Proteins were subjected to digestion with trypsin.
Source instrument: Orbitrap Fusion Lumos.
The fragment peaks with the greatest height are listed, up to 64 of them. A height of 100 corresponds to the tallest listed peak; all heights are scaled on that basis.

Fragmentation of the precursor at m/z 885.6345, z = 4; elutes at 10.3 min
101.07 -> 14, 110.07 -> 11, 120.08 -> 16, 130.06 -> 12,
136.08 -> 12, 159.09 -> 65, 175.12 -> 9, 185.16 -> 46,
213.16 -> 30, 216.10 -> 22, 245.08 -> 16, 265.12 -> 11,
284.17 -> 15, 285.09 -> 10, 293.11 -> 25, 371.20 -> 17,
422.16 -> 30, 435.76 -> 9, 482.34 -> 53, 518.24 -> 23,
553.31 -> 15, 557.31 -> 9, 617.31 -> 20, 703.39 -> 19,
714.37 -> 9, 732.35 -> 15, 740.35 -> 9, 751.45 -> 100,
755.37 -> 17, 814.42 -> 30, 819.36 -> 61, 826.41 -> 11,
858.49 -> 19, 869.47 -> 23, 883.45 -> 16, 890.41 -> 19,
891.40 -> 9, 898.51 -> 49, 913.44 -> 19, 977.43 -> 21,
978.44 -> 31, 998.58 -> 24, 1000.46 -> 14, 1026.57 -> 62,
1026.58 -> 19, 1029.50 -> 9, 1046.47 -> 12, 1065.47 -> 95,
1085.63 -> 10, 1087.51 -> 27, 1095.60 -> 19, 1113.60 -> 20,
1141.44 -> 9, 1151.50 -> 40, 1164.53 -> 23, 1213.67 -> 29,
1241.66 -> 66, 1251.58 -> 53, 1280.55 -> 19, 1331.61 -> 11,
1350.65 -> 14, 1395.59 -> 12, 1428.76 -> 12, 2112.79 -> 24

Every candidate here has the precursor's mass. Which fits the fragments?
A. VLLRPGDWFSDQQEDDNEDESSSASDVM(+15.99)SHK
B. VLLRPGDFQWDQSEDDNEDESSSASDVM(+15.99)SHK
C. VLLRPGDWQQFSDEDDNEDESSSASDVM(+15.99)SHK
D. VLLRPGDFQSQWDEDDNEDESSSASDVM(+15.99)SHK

It's D: VLLRPGDFQSQWDEDDNEDESSSASDVM(+15.99)SHK. How many b and y ions does each candidate match? 14 for A, 16 for B, 16 for C and 21 for D.

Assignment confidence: very high, 99%
Interpreted peaks:
m/z 284.17: y2
m/z 371.20: y3
m/z 518.24: y4
m/z 617.31: y5
m/z 732.35: y6
m/z 819.36: y7
m/z 890.41: y8
m/z 977.43: y9
m/z 1151.50: y11
m/z 1280.55: y12
m/z 1395.59: y13
m/z 2112.79: y19
m/z 213.16: b2
m/z 482.34: b4
m/z 751.45: b7
m/z 898.51: b8
m/z 1026.57: b9
m/z 1113.60: b10
m/z 557.31: b10 2+
m/z 1241.66: b11
m/z 714.37: b12 2+
m/z 553.31: y5-CH4SO
m/z 755.37: y7-CH4SO
m/z 826.41: y8-CH4SO
m/z 1046.47: y10-H2O
m/z 1141.44: y20-NH3 2+
m/z 1095.60: b10-H2O
m/z 185.16: a2
m/z 998.58: a9
m/z 1213.67: a11
m/z 216.10: internal QS
m/z 245.08: internal DE
m/z 101.07: Imm-Q
m/z 110.07: Imm-H
m/z 120.08: Imm-F
m/z 159.09: Imm-W